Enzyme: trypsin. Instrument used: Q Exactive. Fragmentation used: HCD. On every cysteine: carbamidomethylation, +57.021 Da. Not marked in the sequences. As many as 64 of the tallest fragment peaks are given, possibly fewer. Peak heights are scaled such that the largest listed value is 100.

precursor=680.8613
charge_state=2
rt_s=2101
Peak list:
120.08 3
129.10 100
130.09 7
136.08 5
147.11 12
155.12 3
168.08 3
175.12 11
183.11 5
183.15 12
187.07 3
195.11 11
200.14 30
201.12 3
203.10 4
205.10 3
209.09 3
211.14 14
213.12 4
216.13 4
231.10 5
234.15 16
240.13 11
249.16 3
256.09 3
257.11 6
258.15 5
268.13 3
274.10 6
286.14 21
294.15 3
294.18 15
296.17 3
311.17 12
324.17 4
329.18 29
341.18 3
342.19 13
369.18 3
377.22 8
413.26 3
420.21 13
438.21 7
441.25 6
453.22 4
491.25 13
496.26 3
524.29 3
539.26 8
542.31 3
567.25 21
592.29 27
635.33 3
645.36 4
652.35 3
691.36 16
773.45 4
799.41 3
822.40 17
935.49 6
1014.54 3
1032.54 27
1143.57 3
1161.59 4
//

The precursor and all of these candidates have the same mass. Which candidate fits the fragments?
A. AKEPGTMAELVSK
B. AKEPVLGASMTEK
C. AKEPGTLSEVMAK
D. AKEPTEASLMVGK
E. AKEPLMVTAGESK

E
Matched b and y ions per candidate: 7 for A, 6 for B, 7 for C, 6 for D and 12 for E.

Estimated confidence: 99%
Peak annotations: y1 +K at 147.11 | y2 +S at 234.15 | y4 +GE at 420.21 | y5 +A at 491.25 | y6 +T at 592.29 | y7 +V at 691.36 | y8 +M at 822.40 | y9 +L at 935.49 | y10 +P at 1032.54 | y11 +E at 1161.59 | b2 +AK at 200.14 | b3 +E at 329.18 | y1-H2O at 129.10 | y1-NH3 at 130.09 | y2-H2O at 216.13 | y11-H2O at 1143.57 | b2-NH3 at 183.11 | b3-H2O at 311.17 | b6-H2O at 652.35 | int. PL-CO at 183.15 | int. GE at 187.07 | int. VT at 201.12 | int. PL at 211.14 | int. KE-H2O at 240.13 | int. GES-H2O at 256.09 | int. KE at 258.15 | int. GES at 274.10 | int. PLM at 342.19 | int. PLMV at 441.25